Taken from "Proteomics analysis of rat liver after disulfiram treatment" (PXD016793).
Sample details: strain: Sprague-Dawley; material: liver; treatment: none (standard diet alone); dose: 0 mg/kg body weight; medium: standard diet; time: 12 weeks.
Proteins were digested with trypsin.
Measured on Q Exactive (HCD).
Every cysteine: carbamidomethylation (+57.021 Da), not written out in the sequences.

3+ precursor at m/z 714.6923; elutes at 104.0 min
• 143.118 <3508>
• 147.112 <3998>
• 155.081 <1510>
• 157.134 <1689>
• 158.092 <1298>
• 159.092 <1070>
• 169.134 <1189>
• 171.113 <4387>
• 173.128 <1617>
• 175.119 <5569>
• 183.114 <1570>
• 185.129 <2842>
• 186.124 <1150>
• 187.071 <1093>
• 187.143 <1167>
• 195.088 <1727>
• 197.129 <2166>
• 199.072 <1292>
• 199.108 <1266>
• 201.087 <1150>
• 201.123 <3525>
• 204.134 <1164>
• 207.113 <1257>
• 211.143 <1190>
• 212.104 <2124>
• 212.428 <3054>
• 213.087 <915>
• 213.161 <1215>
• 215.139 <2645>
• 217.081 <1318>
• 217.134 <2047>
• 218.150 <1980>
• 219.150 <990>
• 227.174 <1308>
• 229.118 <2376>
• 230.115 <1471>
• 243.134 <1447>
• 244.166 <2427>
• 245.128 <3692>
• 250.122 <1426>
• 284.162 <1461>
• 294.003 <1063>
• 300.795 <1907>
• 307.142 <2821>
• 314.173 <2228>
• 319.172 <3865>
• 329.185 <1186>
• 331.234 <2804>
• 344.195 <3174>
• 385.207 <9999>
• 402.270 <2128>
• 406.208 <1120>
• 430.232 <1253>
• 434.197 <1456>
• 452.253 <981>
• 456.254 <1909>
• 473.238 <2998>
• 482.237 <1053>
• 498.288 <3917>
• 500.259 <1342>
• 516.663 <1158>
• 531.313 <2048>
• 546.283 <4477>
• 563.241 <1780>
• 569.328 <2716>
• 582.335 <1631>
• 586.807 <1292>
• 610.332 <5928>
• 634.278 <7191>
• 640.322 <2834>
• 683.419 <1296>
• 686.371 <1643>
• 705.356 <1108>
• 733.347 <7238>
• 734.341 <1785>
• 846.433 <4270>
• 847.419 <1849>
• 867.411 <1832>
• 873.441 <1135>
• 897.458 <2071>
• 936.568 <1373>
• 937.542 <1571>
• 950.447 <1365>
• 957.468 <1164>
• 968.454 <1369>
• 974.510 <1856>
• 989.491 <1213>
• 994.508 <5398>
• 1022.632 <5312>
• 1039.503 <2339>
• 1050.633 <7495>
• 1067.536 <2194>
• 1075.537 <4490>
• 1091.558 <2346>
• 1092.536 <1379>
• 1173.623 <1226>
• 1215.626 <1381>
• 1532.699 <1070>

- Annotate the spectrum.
  175.119: y1, 319.172: y3, 434.197: y4, 563.241: y5, 634.278: y6, 733.347: y7, 846.433: y8, 1075.537: y10, 610.332: b5, 867.411: b7, 968.454: b8, 1067.536: b9, 705.356: b12++, 158.092: y1-NH3, 245.128: y2-NH3, 957.468: y9-NH3, 950.447: b8-H2O, 582.335: a5, 430.232: internal-TVTQ

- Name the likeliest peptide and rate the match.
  {"ERPNLPCTVTQLVAEDGSR": "near certain, 99%"}

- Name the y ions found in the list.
  y1, y3, y4, y5, y6, y7, y8 and y10.

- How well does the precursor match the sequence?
  Theory gives m/z 714.6918; the error is then +0.7 ppm.

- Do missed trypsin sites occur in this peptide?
  Zero missed sites.